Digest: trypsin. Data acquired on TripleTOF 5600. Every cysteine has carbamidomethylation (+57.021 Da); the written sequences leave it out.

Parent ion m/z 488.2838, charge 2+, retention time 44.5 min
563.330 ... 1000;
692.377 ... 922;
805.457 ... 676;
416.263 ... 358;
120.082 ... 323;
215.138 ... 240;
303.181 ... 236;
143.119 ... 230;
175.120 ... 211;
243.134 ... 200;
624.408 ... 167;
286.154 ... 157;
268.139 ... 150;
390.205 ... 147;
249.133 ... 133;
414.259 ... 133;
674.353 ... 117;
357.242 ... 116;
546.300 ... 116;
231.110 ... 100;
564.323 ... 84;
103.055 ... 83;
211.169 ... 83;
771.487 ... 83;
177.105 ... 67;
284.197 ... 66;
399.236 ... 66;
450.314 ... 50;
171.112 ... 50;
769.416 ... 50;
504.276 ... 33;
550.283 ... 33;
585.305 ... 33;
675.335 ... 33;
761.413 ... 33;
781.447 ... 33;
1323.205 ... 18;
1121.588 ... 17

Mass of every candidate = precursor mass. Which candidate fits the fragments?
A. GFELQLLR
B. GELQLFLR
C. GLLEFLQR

The answer is GLLEFLQR, option C.

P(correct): 99%
Marked peaks:
- 120.08: Imm-F
- 143.12: a2
- 171.11: b2
- 175.12: y1
- 215.14: internal-LE-CO
- 243.13: internal-LE
- 284.20: b3
- 286.15: y2-NH3
- 303.18: y2
- 390.21: internal-LEF
- 399.24: y3-NH3
- 416.26: y3
- 546.30: y4-NH3
- 563.33: y4
- 674.35: y5-H2O
- 675.34: y5-NH3
- 692.38: y5
- 805.46: y6